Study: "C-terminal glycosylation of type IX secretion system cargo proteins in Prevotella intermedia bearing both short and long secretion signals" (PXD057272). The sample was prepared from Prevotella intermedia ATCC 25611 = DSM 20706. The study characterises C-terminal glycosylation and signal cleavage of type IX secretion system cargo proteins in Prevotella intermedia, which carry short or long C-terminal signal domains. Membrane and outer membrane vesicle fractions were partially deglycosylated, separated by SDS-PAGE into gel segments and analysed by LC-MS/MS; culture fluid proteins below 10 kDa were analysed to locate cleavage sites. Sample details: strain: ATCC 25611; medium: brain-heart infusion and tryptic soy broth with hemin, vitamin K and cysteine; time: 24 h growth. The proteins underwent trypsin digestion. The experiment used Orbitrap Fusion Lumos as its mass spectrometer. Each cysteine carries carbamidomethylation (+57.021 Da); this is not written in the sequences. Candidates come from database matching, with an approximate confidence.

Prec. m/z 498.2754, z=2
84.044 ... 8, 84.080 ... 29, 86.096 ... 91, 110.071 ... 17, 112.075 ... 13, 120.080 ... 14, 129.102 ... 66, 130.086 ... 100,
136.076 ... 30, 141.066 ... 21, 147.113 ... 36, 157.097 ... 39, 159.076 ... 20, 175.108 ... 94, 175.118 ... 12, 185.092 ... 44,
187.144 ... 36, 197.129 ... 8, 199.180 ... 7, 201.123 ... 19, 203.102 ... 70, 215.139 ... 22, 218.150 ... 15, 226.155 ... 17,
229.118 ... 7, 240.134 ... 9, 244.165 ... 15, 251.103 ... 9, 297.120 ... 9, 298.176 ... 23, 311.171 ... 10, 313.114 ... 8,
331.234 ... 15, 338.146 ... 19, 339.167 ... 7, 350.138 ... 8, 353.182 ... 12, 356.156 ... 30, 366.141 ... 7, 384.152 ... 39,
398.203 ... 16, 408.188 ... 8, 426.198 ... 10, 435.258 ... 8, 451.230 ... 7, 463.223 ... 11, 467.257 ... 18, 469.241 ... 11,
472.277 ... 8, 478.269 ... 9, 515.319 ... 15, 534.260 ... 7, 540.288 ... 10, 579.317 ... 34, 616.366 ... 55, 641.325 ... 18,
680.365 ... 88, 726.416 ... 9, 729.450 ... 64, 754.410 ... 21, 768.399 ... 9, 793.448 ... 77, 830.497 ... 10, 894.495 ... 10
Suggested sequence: TTLTTM(+15.99)LAK [99%]
Modifications: oxidation on M6
Calculated mass: 994.5369 Da
Precursor error: -0.6 ppm
Intensity explained: 66%
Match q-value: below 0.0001
Precursor neutral mass: 994.536 Da
Order not shown by the fragments: none
What each peak is:
84.044 ... 8 none, 84.080 ... 29 immonium K-17, 86.096 ... 91 immonium L/I, 110.071 ... 17 none, 112.075 ... 13 none, 120.080 ... 14 none, 129.102 ... 66 y1-18, 130.086 ... 100 y1-17,
136.076 ... 30 none, 141.066 ... 21 none, 147.113 ... 36 y1, 157.097 ... 39 none, 159.076 ... 20 none, 175.108 ... 94 a2, 175.118 ... 12 none, 185.092 ... 44 b2-18,
187.144 ... 36 internal TL-28, 197.129 ... 8 internal TL-18, 199.180 ... 7 none, 201.123 ... 19 y2-17, 203.102 ... 70 b2, 215.139 ... 22 internal TL, 218.150 ... 15 y2, 226.155 ... 17 none,
229.118 ... 7 none, 240.134 ... 9 none, 244.165 ... 15 none, 251.103 ... 9 none, 297.120 ... 9 none, 298.176 ... 23 b3-18, 311.171 ... 10 none, 313.114 ... 8 none,
331.234 ... 15 y3, 338.146 ... 19 none, 339.167 ... 7 none, 350.138 ... 8 internal TTM(+15.99), 353.182 ... 12 none, 356.156 ... 30 none, 366.141 ... 7 none, 384.152 ... 39 none,
398.203 ... 16 none, 408.188 ... 8 none, 426.198 ... 10 none, 435.258 ... 8 none, 451.230 ... 7 none, 463.223 ... 11 internal LTTM(+15.99), 467.257 ... 18 none, 469.241 ... 11 none,
472.277 ... 8 none, 478.269 ... 9 y4, 515.319 ... 15 y5-64, 534.260 ... 7 none, 540.288 ... 10 none, 579.317 ... 34 y5, 616.366 ... 55 y6-64, 641.325 ... 18 none,
680.365 ... 88 y6, 726.416 ... 9 none, 729.450 ... 64 y7-64, 754.410 ... 21 none, 768.399 ... 9 none, 793.448 ... 77 y7, 830.497 ... 10 y8-64, 894.495 ... 10 y8